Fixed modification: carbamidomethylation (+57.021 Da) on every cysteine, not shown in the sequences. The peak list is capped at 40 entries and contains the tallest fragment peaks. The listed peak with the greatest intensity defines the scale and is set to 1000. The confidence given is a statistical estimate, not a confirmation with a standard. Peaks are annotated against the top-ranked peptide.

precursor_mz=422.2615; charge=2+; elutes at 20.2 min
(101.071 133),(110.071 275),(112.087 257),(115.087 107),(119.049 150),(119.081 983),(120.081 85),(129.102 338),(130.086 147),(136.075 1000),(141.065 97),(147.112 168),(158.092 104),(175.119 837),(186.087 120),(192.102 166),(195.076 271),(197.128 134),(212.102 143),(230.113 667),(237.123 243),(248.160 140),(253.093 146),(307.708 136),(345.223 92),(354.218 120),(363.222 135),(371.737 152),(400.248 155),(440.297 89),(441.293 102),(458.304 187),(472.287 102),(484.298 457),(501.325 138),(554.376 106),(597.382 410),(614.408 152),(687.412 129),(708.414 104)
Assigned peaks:
ion	m/z
y1	175.119
y3	345.223
y4	501.325
y5	614.408
y5^2	307.708
b3	230.113
y1-NH3	158.092
y4-NH3	484.298
y5-NH3	597.382
b3-H2O	212.102
a2	115.087
int LRLG	440.297
Imm-R-NH3	112.087
Candidates:
- AASLRLGR (0.95)
Modifications: none
Calculated mass: 842.5086 Da
Explained intensity: 38%
Backbone bonds with an ion: 4 of 7
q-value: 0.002
Observed mass: 842.508 Da
Peptide ends: one end was not made by the enzyme
Residues the ladder does not order: A1-S3, L6-G7

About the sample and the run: The material is from Equus caballus. Sample conditions: material: synovial fluid; extract: ProteoMiner depleted. Proteolytic enzyme: trypsin. The instrument used was Q Exactive.